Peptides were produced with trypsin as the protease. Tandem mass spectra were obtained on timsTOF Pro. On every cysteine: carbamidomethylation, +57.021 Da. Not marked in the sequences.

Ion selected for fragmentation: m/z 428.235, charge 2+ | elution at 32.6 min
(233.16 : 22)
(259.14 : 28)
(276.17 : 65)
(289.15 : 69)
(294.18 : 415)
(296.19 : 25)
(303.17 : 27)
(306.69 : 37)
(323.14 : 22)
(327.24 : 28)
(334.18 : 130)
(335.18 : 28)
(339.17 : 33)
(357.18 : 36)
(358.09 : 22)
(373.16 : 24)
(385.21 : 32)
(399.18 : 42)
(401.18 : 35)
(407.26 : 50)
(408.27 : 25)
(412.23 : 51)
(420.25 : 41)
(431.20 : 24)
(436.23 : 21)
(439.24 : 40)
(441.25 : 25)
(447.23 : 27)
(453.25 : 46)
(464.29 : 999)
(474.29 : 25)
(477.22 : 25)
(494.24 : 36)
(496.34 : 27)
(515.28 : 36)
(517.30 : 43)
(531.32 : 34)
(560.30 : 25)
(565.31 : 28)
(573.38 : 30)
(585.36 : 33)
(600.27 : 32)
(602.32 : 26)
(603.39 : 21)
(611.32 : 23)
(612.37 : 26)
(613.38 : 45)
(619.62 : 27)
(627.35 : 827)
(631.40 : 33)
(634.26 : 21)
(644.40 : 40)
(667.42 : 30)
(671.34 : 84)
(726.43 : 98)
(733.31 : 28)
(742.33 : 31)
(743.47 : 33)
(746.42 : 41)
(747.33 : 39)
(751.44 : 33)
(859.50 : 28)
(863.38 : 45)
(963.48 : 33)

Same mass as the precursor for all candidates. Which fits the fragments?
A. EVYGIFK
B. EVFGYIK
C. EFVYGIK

It's A: EVYGIFK.

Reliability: secure
Marked peaks: {"464.29": "y4+", "627.35": "y5+", "294.18": "y2+", "726.43": "y6+", "276.17": "y2-H2O+", "407.26": "y3+", "431.20": "b4-H2O+"}